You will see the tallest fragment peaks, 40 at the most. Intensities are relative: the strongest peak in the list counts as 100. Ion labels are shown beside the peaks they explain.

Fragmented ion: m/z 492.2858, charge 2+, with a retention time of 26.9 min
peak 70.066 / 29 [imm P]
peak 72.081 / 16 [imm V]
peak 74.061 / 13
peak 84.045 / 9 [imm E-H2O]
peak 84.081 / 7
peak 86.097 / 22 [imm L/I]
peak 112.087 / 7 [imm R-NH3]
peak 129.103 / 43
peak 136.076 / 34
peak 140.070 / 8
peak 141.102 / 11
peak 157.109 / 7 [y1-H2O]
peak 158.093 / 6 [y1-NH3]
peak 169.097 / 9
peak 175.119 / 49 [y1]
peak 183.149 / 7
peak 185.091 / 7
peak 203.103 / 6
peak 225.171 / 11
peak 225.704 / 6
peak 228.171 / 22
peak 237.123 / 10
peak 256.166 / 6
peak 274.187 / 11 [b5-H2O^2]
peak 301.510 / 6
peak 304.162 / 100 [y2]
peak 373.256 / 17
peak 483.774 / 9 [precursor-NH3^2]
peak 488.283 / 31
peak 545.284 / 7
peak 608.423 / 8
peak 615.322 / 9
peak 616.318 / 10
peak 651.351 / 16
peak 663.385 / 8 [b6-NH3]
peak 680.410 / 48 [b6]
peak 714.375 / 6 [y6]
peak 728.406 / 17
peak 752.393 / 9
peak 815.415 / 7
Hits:
* RLPVVDER, probable, 90%
Elemental formula: C42H74N14O13 | Calculated monoisotopic mass: 982.5560 Da | Mass error: +1.1 ppm | Explained intensity: 49% | Bond coverage: 3 of 7 | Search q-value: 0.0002 | Measured neutral mass: 982.557 Da | Residues the ladder does not order: R1-L2, P3-D6

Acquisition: Sample source (organism): Streptomyces peucetius subsp. caesius. Cleaved with trypsin. Instrument: Q Exactive HF; fragmentation: HCD.